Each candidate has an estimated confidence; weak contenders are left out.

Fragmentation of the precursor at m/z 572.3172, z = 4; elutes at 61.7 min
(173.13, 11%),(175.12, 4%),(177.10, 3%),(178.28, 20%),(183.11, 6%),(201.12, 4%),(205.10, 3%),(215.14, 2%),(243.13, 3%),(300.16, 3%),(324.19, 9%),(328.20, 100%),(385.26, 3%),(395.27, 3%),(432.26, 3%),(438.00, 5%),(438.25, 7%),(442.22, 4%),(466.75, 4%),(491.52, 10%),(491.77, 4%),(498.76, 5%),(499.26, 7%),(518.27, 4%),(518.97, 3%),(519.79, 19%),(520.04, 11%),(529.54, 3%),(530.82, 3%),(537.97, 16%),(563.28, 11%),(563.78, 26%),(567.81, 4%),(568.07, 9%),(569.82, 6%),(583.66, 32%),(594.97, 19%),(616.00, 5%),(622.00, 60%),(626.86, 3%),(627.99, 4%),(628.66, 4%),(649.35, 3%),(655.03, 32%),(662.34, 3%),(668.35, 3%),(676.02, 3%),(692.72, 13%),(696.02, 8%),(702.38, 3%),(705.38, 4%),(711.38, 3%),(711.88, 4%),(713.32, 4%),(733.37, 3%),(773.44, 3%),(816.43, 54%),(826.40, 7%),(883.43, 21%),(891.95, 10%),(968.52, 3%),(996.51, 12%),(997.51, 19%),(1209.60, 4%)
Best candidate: [Gln->pyro-Glu]-QVLVDHGFRLPSALDNRPLR (0.99)
Molecular formula: C102H164N32O28; Mass error: +0.2 ppm; Explained intensity: 61%; Cleavages seen: 12 of 19; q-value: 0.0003; From protein: UvrABC system protein B (uvrB, P37954); Protein positions: 359-378; Taxon: Bacillus subtilis; Order not shown by the fragments: Q1-V2, F8-R9, P11-A13, L14-D15, N16-R17, P18-L19
Ions assigned: 175.12 -> y1; 385.26 -> y3; 328.20 -> y5^2; 569.82 -> y10^2; 518.97 -> y13^3; 537.97 -> y14^3; 583.66 -> y15^3; 622.00 -> y16^3; 655.03 -> y17^3; 491.52 -> y17^4; 692.72 -> y18^3; 519.79 -> y18^4; 324.19 -> b3; 518.27 -> b9^2; 702.38 -> b13^2; 816.43 -> b15^2; 183.11 -> a2; 567.81 -> p-H2O^4; 568.07 -> p-NH3^4; 177.10 -> internal GF-CO; 205.10 -> internal GF; 300.16 -> internal ALD; 499.26 -> internal LDNR; 491.77 -> y17^4+i; 520.04 -> y18^4+i

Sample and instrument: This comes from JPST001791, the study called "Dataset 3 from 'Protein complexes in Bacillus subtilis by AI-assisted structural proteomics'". Sample species: Bacillus subtilis subsp. subtilis str. 168. Recorded for this sample: strain: 168; material: cells, soluble proteome; treatment: in-cell crosslinking with DSSO; extract: crosslinked peptides enriched by cation exchange and size exclusion chromatography. The peptides result from digestion with trypsin. For these measurements the instrument was Orbitrap Fusion Lumos.